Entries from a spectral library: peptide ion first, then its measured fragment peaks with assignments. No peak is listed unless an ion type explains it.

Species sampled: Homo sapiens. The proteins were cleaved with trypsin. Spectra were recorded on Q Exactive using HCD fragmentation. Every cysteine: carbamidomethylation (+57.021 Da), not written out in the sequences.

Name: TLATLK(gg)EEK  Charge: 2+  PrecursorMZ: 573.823
m_z: 129.10; height: 51; id: y1-H2O+
m_z: 130.09; height: 31; id: y1-NH3+
m_z: 145.10; height: 15; id: int AT-CO
m_z: 147.11; height: 51; id: y1+
m_z: 157.13; height: 10; id: int LA-CO
m_z: 173.09; height: 31; id: int AT
m_z: 185.13; height: 15; id: int LA
m_z: 187.14; height: 999; id: a2+
m_z: 197.13; height: 17; id: b2-H2O+
m_z: 215.14; height: 331; id: b2+
m_z: 258.15; height: 32; id: y2-H2O+
m_z: 268.17; height: 37; id: b3-H2O+
m_z: 276.16; height: 20; id: y2+
m_z: 286.18; height: 50; id: b3+
m_z: 354.18; height: 15; id: int K(gg)E-H2O
m_z: 356.23; height: 15; id: int LK(gg)
m_z: 369.21; height: 19; id: b4-H2O+
m_z: 372.19; height: 41; id: int K(gg)E
m_z: 387.19; height: 34; id: y3-H2O+
m_z: 387.22; height: 11; id: b4+
m_z: 405.20; height: 25; id: y3+
m_z: 431.24; height: 16; id: y6++
m_z: 457.28; height: 21; id: int TLK(gg)
m_z: 457.75; height: 14; id: y7-H2O++
m_z: 485.27; height: 17; id: int LK(gg)E
m_z: 501.23; height: 37; id: int K(gg)EE
m_z: 514.29; height: 17; id: y8-H2O++
m_z: 528.32; height: 22; id: int ATLK(gg)
m_z: 614.32; height: 14; id: int LK(gg)EE
m_z: 647.34; height: 102; id: y4+
m_z: 760.42; height: 69; id: y5+
m_z: 861.47; height: 127; id: y6+
m_z: 914.50; height: 48; id: y7-H2O+
m_z: 932.51; height: 307; id: y7+
Confidence in the match: almost certain, 99%

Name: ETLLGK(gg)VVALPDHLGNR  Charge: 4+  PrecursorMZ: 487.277
m_z: 102.06; height: 57; id: a1+
m_z: 110.07; height: 232; id: immonium H
m_z: 143.12; height: 100; id: int LG-CO
m_z: 157.13; height: 236; id: int AL-CO
m_z: 171.11; height: 199; id: int LG
m_z: 171.15; height: 109; id: int VV-CO
m_z: 175.12; height: 98; id: y1+
m_z: 185.13; height: 81; id: int AL
m_z: 187.14; height: 76; id: int TL-CO
m_z: 199.14; height: 107; id: int VV
m_z: 199.18; height: 219; id: int LL-CO
m_z: 203.10; height: 59; id: a2+
m_z: 213.09; height: 201; id: b2-H2O+
m_z: 215.14; height: 47; id: int TL
m_z: 227.18; height: 80; id: int LL
m_z: 231.10; height: 65; id: b2+
m_z: 251.15; height: 77; id: int HL
m_z: 270.18; height: 141; id: int VVA
m_z: 284.20; height: 51; id: int LLG
m_z: 298.67; height: 280; id: y5++
m_z: 300.17; height: 107; id: int GK(gg)
m_z: 326.17; height: 172; id: b3-H2O+
m_z: 342.21; height: 77; id: int K(gg)V
m_z: 344.18; height: 40; id: b3+
m_z: 346.18; height: 222; id: y3+
m_z: 350.15; height: 67; id: int PDH
m_z: 356.18; height: 75; id: y6++
m_z: 395.70; height: 211; id: y7-H2O++
m_z: 399.24; height: 141; id: int GK(gg)V
m_z: 404.71; height: 999; id: y7++
m_z: 413.25; height: 114; id: int LGK(gg)
m_z: 439.26; height: 100; id: b4-H2O+
m_z: 459.27; height: 181; id: y4+
m_z: 461.25; height: 222; id: y8++
m_z: 496.28; height: 59; id: b5-H2O+
m_z: 496.77; height: 121; id: y9++
m_z: 512.32; height: 75; id: int LGK(gg)V
m_z: 546.30; height: 94; id: y10++
m_z: 596.33; height: 309; id: y5+
m_z: 711.36; height: 105; id: y6+
m_z: 738.42; height: 57; id: b6-H2O+
m_z: 808.41; height: 531; id: y7+
m_z: 992.53; height: 59; id: y9+
Confidence in the match: almost certain, 99%

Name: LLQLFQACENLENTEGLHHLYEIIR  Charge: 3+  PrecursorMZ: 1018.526
m_z: 101.07; height: 779; id: immonium Q
m_z: 110.07; height: 342; id: immonium H
m_z: 120.08; height: 559; id: immonium F
m_z: 133.04; height: 99; id: immonium C(cam)
m_z: 136.08; height: 219; id: immonium Y
m_z: 175.12; height: 320; id: y1+
m_z: 199.18; height: 508; id: a2+
m_z: 214.16; height: 206; id: int LQ-CO
m_z: 227.18; height: 447; id: b2+
m_z: 228.13; height: 101; id: int NL
m_z: 233.17; height: 98; id: int LF-CO
m_z: 242.15; height: 486; id: int LQ
m_z: 261.16; height: 159; id: int LF
m_z: 276.13; height: 175; id: int FQ
m_z: 288.20; height: 136; id: y2+
m_z: 355.23; height: 999; id: b3+
m_z: 389.22; height: 197; id: int QLF
m_z: 401.29; height: 140; id: y3+
m_z: 468.32; height: 184; id: b4+
m_z: 502.30; height: 89; id: int LQLF
m_z: 530.33; height: 77; id: y4+
m_z: 615.39; height: 100; id: b5+
m_z: 693.39; height: 183; id: y5+
m_z: 806.48; height: 160; id: y6+
m_z: 943.54; height: 330; id: y7+
m_z: 976.01; height: 99; id: y16++
m_z: 1040.53; height: 104; id: y17++
m_z: 1080.61; height: 162; id: y8+
m_z: 1112.03; height: 93; id: y18-NH3++
m_z: 1120.54; height: 162; id: y18++
m_z: 1121.05; height: 247; id: y18++ M+1
m_z: 1156.06; height: 321; id: y19++
m_z: 1211.58; height: 231; id: y20-NH3++
m_z: 1250.71; height: 171; id: y10+
m_z: 1293.63; height: 190; id: y21++
m_z: 1594.84; height: 106; id: y13+
Confidence in the match: almost certain, 99%

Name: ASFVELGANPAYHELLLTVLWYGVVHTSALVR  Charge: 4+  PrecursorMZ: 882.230
m_z: 110.07; height: 130; id: immonium H
m_z: 120.08; height: 999; id: immonium F
m_z: 136.08; height: 133; id: immonium Y
m_z: 159.08; height: 72; id: b2+
m_z: 159.09; height: 346; id: immonium W
m_z: 173.13; height: 41; id: int TV-CO
m_z: 175.12; height: 139; id: y1+
m_z: 187.14; height: 82; id: int LT-CO
m_z: 197.13; height: 40; id: int LT-H2O
m_z: 199.18; height: 54; id: int LL-CO
m_z: 201.12; height: 113; id: int TV
m_z: 207.11; height: 51; id: int SF-CO
m_z: 215.14; height: 82; id: int LT
m_z: 219.15; height: 234; id: int FV-CO
m_z: 227.18; height: 43; id: int LL
m_z: 229.12; height: 143; id: int VE
m_z: 235.11; height: 94; id: int SF
m_z: 243.11; height: 65; id: int GAN
m_z: 243.13; height: 41; id: int EL
m_z: 247.14; height: 125; id: int FV
m_z: 288.14; height: 659; id: b3-H2O+
m_z: 300.17; height: 63; id: int LW
m_z: 306.15; height: 284; id: b3+
m_z: 316.17; height: 48; id: int SFV-H2O
m_z: 332.16; height: 45; id: int PAY
m_z: 334.18; height: 43; id: int SFV
m_z: 342.20; height: 52; id: int VEL
m_z: 376.19; height: 87; id: int FVE
m_z: 377.22; height: 131; id: a4+
m_z: 392.23; height: 110; id: y7++
m_z: 405.21; height: 108; id: b4+
m_z: 441.76; height: 62; id: y8++
m_z: 463.22; height: 50; id: int SFVE
m_z: 516.25; height: 43; id: b5-H2O+
m_z: 519.81; height: 101; id: y10++
m_z: 534.26; height: 71; id: b5+
m_z: 545.34; height: 80; id: y5+
m_z: 601.34; height: 134; id: y11++
m_z: 646.39; height: 189; id: y6+
m_z: 694.38; height: 138; id: y12++
m_z: 750.92; height: 80; id: y13++
m_z: 783.45; height: 316; id: y7+
m_z: 960.52; height: 42; id: y26+++
m_z: 960.86; height: 92; id: y26+++ M+1
m_z: 981.59; height: 63; id: y9+
m_z: 1038.61; height: 364; id: y10+
m_z: 1153.65; height: 40; id: y20++
m_z: 1201.67; height: 276; id: y11+
m_z: 1387.75; height: 156; id: y12+
m_z: 1500.84; height: 67; id: y13+
Confidence in the match: almost certain, 99%